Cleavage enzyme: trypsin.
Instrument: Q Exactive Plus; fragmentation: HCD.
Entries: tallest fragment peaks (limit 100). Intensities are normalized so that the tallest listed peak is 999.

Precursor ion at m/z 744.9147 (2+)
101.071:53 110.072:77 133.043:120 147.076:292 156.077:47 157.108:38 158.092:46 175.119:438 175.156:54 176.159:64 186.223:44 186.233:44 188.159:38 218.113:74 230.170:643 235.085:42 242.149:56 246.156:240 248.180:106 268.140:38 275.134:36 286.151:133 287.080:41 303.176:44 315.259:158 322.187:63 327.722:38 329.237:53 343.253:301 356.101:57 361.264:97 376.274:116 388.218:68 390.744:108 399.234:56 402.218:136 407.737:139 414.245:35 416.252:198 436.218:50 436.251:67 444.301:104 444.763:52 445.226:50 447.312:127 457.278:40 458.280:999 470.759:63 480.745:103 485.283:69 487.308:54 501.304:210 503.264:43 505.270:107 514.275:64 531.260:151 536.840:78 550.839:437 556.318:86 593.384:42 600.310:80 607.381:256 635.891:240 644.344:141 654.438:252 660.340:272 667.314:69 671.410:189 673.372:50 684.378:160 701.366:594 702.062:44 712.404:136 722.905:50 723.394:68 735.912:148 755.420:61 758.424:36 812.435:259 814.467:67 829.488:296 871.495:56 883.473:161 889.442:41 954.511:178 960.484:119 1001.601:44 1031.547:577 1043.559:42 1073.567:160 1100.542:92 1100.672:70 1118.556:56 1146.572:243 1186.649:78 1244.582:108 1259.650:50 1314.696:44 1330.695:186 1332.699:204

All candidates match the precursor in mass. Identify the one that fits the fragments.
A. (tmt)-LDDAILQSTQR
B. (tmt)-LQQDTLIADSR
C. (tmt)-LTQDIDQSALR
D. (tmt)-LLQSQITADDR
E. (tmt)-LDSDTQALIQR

Answer: E

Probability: 99%
Peaks accounted for:
Imm-Q: 101.07
y1-H2O: 157.11
y1-NH3: 158.09
y1: 175.12
cleaved tag: 230.17
y2-NH3: 286.15
y2: 303.18
a1: 315.26
b1: 343.25
y3-NH3: 399.23
b2: 458.28
b4: 660.34
precursor-H2O++: 735.91
y7: 829.49
b6: 889.44
b7: 960.48
y9: 1031.55
b8: 1073.57
y10: 1146.57
b9: 1186.65
b10: 1314.70